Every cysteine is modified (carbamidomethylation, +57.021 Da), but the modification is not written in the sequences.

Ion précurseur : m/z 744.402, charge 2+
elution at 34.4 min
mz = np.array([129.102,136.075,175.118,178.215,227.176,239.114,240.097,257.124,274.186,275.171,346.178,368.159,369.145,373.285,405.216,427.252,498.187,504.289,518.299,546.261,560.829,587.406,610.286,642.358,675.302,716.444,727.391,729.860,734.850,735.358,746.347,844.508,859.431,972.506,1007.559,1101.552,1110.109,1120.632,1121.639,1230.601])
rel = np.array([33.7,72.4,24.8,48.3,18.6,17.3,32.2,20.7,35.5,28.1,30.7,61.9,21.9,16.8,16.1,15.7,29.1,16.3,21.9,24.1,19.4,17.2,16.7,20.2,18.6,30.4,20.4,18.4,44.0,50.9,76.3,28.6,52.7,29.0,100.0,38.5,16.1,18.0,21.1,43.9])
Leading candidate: GFYIYQEGVKRK
Certainty: 99%
Formula: C70H106N18O18; Cleavages seen: 6 of 11; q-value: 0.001; Source protein: Trifunctional enzyme subunit alpha, mitochondrial (HADHA, P40939); Protein's organism: Homo sapiens; Observed mass: 1486.789 Da
Peak annotations:
129.102	y1-H2O
136.075	Imm-Y
368.159	b3
405.216	internal IYQ
504.289	y8++
560.829	y9++
587.406	y5
642.358	y10++
716.444	y6
844.508	y7
1007.559	y8
1120.632	y9
1121.639	y9 13C

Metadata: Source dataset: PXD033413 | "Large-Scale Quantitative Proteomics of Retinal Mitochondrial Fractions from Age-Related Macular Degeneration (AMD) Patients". The analysed material came from Homo sapiens. Sample conditions: material: retinal pigment epithelium, organelle-enriched fraction; clinical group: no AMD (Minnesota Grading System stage 1). The protein sample was treated with trypsin for digestion. Spectrometer: Orbitrap Fusion Lumos.